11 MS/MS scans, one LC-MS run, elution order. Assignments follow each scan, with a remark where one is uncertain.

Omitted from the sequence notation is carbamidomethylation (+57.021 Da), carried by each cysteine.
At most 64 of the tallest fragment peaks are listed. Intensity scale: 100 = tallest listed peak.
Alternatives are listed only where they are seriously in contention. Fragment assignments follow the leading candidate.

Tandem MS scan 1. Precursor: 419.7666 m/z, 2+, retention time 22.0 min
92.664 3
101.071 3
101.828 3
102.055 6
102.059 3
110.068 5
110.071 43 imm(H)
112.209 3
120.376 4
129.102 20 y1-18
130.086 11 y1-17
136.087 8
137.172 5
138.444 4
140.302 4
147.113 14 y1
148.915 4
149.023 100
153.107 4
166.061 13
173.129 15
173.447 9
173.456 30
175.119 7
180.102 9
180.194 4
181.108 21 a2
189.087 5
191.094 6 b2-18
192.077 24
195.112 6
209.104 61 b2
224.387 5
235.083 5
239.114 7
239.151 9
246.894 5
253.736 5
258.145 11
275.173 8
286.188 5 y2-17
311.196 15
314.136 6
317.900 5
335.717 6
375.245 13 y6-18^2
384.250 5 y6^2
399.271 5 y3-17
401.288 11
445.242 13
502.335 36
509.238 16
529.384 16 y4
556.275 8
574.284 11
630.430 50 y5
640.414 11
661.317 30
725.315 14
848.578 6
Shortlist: {"AHTLLRK": "80%"}

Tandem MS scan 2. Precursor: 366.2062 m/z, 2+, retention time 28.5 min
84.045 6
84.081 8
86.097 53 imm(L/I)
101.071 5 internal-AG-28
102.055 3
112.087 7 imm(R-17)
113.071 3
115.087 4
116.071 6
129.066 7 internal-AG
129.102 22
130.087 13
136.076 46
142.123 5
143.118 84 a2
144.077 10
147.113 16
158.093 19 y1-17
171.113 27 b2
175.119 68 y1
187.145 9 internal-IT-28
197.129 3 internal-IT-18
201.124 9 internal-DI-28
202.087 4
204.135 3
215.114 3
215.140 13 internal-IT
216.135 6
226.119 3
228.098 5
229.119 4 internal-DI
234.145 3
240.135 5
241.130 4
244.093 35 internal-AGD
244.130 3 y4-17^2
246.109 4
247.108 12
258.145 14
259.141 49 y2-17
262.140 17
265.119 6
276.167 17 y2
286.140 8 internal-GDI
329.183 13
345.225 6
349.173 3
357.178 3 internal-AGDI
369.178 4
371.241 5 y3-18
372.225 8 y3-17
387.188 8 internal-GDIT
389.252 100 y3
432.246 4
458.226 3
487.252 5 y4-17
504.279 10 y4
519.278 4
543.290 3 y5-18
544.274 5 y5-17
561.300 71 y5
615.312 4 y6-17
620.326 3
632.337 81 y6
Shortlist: {"VAGDITR": "98%"}
Explained intensity: 73%

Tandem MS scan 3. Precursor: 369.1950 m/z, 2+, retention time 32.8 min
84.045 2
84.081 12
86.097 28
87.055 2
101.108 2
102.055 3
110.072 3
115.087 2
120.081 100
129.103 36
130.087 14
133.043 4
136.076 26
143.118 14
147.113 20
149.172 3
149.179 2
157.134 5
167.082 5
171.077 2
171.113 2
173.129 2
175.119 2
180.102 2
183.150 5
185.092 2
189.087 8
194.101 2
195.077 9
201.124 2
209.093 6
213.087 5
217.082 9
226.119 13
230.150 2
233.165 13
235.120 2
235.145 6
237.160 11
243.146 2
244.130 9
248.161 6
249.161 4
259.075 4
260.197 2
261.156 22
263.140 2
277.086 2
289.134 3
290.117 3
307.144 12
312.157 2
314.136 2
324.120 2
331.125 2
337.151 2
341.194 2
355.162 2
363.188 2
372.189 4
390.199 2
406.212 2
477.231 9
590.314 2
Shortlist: no confident match

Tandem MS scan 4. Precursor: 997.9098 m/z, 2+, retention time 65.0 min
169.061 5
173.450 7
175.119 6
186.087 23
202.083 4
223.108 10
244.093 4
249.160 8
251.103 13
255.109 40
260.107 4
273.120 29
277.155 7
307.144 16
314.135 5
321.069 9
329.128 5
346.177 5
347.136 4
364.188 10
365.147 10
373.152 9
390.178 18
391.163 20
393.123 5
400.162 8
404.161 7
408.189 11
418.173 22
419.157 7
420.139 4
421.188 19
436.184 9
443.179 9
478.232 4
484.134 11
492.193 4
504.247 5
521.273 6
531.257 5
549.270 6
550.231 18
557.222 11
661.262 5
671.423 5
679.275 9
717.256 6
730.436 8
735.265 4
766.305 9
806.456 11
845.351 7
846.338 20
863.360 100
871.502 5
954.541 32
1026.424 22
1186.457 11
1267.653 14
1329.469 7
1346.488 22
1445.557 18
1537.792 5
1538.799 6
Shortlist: unknown
Several fragments fit a peptide of similar m/z: ANSYIVCCYPSEENCK, charge 2, m/z 997.41; its peaks: b2 186.087, b3 273.120, y2 307.144, y3 421.188, b4 436.184, b5 549.270, y4 550.231, y5 679.275, y6 766.305, y7 863.360, y8 1026.424, y9 1186.457, y10 1346.488, y11 1445.557

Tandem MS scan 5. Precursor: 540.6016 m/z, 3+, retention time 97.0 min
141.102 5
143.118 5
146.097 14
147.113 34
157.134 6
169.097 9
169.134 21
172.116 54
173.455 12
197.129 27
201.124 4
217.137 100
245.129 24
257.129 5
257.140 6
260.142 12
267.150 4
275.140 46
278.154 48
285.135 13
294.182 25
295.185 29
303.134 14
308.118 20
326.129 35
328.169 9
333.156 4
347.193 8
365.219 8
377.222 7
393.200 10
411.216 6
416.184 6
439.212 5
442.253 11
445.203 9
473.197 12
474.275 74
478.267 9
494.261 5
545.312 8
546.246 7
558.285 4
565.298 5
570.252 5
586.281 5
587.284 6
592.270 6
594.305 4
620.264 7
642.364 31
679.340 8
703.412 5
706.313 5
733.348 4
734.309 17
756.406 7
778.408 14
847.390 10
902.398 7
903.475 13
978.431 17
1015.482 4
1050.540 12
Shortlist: none found

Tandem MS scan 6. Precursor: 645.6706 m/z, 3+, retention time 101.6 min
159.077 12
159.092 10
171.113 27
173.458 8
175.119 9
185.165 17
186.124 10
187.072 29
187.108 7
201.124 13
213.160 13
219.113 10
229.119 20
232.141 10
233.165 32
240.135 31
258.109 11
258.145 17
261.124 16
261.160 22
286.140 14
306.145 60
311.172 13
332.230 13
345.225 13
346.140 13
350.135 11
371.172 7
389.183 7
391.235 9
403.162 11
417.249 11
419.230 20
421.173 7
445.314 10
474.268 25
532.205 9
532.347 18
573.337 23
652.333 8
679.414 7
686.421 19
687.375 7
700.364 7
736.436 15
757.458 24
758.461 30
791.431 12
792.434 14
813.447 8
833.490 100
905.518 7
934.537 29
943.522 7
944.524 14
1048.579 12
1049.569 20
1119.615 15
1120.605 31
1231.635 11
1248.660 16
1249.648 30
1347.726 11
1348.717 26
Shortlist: no confident match

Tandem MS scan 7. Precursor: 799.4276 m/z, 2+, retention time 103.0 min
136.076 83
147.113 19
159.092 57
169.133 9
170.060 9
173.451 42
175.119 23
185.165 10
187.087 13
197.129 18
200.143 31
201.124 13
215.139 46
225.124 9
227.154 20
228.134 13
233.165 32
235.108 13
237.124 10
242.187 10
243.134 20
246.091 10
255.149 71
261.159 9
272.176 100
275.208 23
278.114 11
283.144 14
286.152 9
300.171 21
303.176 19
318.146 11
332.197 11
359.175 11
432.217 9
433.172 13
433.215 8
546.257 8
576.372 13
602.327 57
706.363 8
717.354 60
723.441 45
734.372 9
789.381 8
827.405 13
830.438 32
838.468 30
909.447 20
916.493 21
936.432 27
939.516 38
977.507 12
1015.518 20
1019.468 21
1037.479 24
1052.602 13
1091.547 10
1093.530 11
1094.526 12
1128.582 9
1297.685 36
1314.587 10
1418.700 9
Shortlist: none found

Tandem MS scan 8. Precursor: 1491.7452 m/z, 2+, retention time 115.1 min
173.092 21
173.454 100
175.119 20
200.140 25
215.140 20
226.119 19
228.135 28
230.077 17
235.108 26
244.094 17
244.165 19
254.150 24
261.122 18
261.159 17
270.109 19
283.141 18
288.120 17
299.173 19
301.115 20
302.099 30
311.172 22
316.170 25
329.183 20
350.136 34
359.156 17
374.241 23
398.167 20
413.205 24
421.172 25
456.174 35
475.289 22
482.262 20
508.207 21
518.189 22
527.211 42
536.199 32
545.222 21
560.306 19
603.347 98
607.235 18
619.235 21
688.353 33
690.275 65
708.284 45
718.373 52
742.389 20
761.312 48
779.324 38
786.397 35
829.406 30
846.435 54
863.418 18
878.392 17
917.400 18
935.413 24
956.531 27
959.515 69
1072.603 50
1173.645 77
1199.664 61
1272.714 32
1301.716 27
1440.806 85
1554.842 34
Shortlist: unidentified
Several fragments fit a peptide of similar m/z: ATADGEYAVGVTYENPAVTLLQDGATNLK, charge 2, m/z 1491.24; its peaks: b2 173.092, b4 359.156, y3 374.241, y4 475.289, b6 545.222, y6 603.347, b7 708.284, y7 718.373, b8 779.324, y8 846.435, b9 878.392, b10 935.413, y9 959.515, y10 1072.603, y11 1173.645, y12 1272.714, y14 1440.806, y15 1554.842

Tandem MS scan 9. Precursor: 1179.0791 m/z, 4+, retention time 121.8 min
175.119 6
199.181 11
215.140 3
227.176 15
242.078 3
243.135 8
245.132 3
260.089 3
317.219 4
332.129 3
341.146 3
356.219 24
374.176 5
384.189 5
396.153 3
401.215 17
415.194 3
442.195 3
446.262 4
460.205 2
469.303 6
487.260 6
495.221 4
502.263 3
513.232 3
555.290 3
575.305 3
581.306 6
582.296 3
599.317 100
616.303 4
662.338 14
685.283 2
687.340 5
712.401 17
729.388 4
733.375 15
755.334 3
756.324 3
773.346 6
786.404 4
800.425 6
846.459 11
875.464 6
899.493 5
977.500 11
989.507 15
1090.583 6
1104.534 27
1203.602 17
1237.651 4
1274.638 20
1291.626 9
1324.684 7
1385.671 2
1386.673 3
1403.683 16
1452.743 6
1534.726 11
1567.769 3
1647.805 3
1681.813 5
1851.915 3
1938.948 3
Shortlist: unassigned

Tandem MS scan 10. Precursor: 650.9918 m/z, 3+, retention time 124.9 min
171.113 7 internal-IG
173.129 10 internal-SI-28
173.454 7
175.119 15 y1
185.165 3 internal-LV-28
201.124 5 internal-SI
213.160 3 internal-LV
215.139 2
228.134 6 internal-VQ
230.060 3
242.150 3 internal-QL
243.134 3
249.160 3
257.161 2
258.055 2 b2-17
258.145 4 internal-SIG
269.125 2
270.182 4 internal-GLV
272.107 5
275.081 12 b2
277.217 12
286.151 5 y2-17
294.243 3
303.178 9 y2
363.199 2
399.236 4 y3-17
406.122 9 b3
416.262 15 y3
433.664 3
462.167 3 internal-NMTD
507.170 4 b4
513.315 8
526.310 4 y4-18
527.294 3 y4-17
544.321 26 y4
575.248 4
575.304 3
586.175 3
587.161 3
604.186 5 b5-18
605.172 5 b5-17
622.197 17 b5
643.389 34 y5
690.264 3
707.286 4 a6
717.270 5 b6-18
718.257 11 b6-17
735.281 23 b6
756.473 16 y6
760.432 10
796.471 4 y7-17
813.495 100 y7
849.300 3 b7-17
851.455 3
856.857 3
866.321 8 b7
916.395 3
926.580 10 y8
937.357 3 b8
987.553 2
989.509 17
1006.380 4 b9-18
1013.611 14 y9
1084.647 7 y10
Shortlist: {"CNMTDIMASIGLVQLQR picked at isotope +1": "90%"}
Explained intensity: 80%

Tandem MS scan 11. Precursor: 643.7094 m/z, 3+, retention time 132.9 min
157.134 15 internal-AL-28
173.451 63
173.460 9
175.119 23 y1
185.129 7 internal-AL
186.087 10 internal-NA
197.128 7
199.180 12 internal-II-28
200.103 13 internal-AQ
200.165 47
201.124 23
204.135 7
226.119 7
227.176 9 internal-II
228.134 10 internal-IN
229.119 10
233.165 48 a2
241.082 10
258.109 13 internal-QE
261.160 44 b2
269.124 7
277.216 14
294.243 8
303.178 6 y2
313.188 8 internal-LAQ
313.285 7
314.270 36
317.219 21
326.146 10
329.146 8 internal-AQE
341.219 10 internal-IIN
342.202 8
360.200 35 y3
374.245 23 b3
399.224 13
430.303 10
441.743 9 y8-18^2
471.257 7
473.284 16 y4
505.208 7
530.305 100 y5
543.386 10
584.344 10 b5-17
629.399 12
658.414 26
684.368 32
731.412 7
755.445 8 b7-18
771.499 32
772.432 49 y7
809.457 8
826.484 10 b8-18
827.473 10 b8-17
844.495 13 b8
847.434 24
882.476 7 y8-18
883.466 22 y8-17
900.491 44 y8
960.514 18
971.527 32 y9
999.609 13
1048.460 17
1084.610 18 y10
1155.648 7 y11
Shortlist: {"LFIINATALAQEIGLGQR picked at isotope +1": "90%"}
Explained intensity: 55%

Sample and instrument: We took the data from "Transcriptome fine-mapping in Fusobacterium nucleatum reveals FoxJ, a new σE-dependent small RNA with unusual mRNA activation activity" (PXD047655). The sample is from Fusobacterium nucleatum subsp. nucleatum ATCC 23726. Recorded for this sample: strain: ATCC 23726; material: cells; genome: NZ_CP028109.1. Digestion: trypsin. Acquisition: HCD on Orbitrap Fusion.